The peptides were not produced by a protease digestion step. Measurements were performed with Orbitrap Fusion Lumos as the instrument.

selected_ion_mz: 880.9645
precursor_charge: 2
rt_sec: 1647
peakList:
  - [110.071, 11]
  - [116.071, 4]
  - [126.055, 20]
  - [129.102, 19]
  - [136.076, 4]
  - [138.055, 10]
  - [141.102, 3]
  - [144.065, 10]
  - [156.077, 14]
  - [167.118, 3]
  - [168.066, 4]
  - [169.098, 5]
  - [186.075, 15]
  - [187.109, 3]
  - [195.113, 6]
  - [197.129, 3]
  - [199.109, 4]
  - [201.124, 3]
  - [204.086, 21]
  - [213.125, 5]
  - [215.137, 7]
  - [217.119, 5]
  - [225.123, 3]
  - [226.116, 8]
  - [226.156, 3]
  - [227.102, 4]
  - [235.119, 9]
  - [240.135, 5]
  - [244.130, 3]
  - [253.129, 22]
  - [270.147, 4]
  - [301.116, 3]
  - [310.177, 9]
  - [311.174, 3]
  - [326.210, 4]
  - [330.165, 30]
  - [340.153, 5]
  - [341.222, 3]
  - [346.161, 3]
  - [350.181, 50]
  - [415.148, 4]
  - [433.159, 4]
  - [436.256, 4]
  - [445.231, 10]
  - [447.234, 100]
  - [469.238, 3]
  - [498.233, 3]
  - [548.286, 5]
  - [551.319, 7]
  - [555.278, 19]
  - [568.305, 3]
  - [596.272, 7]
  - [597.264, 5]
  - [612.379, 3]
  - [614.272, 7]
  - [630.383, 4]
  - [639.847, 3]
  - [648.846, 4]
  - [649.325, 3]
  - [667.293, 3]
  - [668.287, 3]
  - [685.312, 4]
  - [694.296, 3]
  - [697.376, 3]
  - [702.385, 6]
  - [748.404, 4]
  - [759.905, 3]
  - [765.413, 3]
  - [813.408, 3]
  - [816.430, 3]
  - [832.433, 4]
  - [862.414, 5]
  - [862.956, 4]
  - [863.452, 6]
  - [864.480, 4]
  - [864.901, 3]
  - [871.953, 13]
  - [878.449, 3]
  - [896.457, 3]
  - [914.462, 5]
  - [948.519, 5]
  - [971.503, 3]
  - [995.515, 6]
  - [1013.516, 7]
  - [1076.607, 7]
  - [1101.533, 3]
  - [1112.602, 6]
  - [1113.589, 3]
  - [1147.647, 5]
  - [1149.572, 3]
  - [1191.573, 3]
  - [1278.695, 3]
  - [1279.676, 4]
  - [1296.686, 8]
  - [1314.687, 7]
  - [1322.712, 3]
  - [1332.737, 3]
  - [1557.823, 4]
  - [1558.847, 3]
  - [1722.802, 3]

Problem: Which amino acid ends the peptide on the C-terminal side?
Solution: H, that is, histidine.

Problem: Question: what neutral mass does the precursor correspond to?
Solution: (m/z − 1.00728) × 2 = 1759.914 Da.

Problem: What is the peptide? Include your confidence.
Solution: ELDANAAKTVVTTPPPH
ID confidence: almost certain, 99%
Other possibilities: none close

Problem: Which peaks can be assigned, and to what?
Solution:
110.071  H immonium
156.077  y1
167.118  internal-PP-28
195.113  internal-PP
199.109  internal-TP
201.124  internal-TV
215.137  a2
225.123  b2-18
235.119  y2-18
253.129  y2
301.116  internal-DAN
330.165  a3
340.153  b3-18
350.181  y3
447.234  y4
548.286  y5
596.272  b6-18
614.272  b6
648.846  b13-18^2+
649.325  y6
667.293  b7-18
668.287  b7-17
685.312  b7
697.376  b14-18^2+
702.385  y14^2+
748.404  y7
759.905  y15^2+
813.408  b8
816.430  y16^2+
871.953  parent-18^2+
896.457  b9-18
914.462  b9
948.519  y9
995.515  b10-18
1013.516  b10
1076.607  y10
1112.602  b11
1147.647  y11
1296.686  b13-18
1314.687  b13
1332.737  y13

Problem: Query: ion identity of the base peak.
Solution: The ion y4 gives the peak at m/z 447.234; it corresponds to the last 4 residues (PPPH), charge 1+.

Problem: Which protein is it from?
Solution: LIM domain and actin-binding protein 1 (LOC103513156, A0A3Q0J699), residues 133 to 149.

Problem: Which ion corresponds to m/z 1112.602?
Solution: mz=1112.602; ion=b11; description=the first 11 residues (ELDANAAKTVV), charge 1+

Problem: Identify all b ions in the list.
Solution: b6, b7, b8, b9, b10, b11 and b13.